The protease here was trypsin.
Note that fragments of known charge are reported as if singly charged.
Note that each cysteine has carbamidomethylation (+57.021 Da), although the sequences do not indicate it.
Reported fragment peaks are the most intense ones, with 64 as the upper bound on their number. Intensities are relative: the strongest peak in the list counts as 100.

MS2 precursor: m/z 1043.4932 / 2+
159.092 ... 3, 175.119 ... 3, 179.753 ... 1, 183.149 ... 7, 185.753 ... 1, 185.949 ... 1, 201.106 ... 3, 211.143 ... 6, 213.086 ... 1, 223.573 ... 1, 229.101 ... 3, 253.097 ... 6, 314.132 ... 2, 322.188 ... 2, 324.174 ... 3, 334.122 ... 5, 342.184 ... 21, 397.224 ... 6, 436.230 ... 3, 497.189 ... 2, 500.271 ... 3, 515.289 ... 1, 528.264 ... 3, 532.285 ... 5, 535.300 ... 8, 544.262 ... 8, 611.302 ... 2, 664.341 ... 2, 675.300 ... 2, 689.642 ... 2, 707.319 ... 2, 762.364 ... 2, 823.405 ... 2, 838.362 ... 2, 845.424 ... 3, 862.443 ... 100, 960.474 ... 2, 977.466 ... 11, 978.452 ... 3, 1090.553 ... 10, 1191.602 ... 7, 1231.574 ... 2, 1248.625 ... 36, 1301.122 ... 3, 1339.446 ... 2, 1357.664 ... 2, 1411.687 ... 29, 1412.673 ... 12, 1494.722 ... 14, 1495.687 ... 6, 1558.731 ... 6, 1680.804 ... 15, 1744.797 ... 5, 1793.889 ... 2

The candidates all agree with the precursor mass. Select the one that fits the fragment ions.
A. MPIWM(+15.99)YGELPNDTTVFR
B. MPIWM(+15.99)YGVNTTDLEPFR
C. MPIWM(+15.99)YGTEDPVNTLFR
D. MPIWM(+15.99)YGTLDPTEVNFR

Candidate D. Number of matched b and y ions: 12 for A, 12 for B, 13 for C and 18 for D.

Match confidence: confident
Peak annotations: 862.443: y7, 1248.625: y11, 1411.687: y12, 342.184: b3, 1680.804: y14-CH4SO, 1494.722: y13-CH4SO, 977.466: y8, 1090.553: y9, 544.262: int PIWM(+15.99), 535.300: y4, 183.149: int PI-CO, 1191.602: y10, 1558.731: y13, 397.224: int PIW, 211.143: int PI, 334.122: int WM(+15.99), 1744.797: y14, 201.106: a2, 324.174: b3-H2O, 159.092: Imm-W, 436.230: y3, 175.119: y1, 500.271: a4, 845.424: y7-NH3, 229.101: b2, 528.264: b4, 1793.889: y15-CH4SO, 675.300: b5, 322.188: y2, 314.132: int DPT, 664.341: y5, 497.189: int WM(+15.99)Y, 707.319: int PIWM(+15.99)Y, 838.362: b6, 611.302: b5-CH4SO, 213.086: int DP